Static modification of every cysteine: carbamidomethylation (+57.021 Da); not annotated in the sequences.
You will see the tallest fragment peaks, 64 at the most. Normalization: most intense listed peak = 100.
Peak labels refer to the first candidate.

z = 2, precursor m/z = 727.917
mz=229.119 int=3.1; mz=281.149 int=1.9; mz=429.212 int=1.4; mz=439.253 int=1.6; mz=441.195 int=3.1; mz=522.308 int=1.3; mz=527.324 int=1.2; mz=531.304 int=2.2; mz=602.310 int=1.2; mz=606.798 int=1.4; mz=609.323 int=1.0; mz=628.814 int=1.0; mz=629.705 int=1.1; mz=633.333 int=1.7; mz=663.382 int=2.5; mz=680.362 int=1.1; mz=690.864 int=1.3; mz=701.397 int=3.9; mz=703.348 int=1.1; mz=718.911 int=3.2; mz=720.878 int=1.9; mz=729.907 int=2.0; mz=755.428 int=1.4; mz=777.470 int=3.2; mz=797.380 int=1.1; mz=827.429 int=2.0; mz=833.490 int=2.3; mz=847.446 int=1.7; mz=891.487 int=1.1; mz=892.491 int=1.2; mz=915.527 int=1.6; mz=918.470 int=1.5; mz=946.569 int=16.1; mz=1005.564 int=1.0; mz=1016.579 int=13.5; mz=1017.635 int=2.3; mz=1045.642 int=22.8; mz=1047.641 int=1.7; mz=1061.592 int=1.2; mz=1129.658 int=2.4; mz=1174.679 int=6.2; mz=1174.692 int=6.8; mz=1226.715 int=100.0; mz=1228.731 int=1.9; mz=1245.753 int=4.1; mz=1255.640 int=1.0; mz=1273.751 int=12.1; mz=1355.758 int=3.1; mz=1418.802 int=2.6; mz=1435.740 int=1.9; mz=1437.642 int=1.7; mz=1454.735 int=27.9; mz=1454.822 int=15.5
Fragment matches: y10 = 1226.715, precursor = 1454.822, y8 = 1016.579, b11 = 1273.751, b10 = 1174.679, a11 = 1245.753, y6 = 701.397, precursor-H2O++ = 718.911, b2 = 229.119, y11 = 1355.758, int. PITK(+86.04)H = 663.382, y9 = 1129.658, b9++ = 531.304, y2 = 281.149, y7 = 915.527, b4 = 439.253, b7 isotope = 892.491, b9 = 1061.592, b7 = 891.487
First choice: VEPITK(+86.04)HIGLVY, very likely
Molecular formula: C69H111N15O19; Cleavages seen: 10 of 11; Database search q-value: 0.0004

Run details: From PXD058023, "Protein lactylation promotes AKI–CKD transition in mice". Sample organism: Mus musculus. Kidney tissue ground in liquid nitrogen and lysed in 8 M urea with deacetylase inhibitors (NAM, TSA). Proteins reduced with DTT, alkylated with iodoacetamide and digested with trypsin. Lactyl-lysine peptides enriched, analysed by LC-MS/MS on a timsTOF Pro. Experimental condition: material: kidney. The enzyme used for digestion was trypsin. Acquired on timsTOF Pro. Peaks come from MaxQuant's processed lists, in which most multiply charged fragments are given as 1+.